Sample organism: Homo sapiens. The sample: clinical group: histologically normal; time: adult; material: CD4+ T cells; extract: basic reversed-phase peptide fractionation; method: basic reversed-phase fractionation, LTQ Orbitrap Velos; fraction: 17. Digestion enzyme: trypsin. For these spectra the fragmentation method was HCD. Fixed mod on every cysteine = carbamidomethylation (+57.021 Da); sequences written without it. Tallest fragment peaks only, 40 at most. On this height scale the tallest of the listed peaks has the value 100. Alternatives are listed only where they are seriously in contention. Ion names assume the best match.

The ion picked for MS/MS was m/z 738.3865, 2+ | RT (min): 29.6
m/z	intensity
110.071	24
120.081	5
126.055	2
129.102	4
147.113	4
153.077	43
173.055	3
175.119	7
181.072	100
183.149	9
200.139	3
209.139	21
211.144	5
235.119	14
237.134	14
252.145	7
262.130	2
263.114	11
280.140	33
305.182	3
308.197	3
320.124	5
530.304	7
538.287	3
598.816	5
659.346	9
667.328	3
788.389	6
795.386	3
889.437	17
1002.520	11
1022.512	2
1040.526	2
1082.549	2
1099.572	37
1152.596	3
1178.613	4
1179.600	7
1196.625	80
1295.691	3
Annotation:
- y1, 175.119
- y4, 530.304
- y5, 659.346
- y6, 788.389
- y7, 889.437
- y8, 1002.520
- y9, 1099.572
- y10, 1196.625
- y10^2+, 598.816
- y11, 1295.691
- b1, 181.072
- b2, 280.140
- y9-NH3, 1082.549
- y10-H2O, 1178.613
- y10-NH3, 1179.600
- b2-H2O, 262.130
- a1, 153.077
- a2, 252.145
- int. PL-CO, 183.149
- int. PL, 211.144
- int. PPL, 308.197
- int. PPLTE, 538.287
- int. PPLTEE, 667.328
- imm. H, 110.071
Peptide candidates:
- (carb)-HVPPLTEEQLNR - 0.99
Modified residues: carbamylation on the N-terminus
Molecular formula: C63H102N20O21
Calculated mass: 1474.7528 Da
Error: +3.8 ppm
Explained intensity: 81%
Taxon: Homo sapiens
Measured neutral mass: 1474.758 Da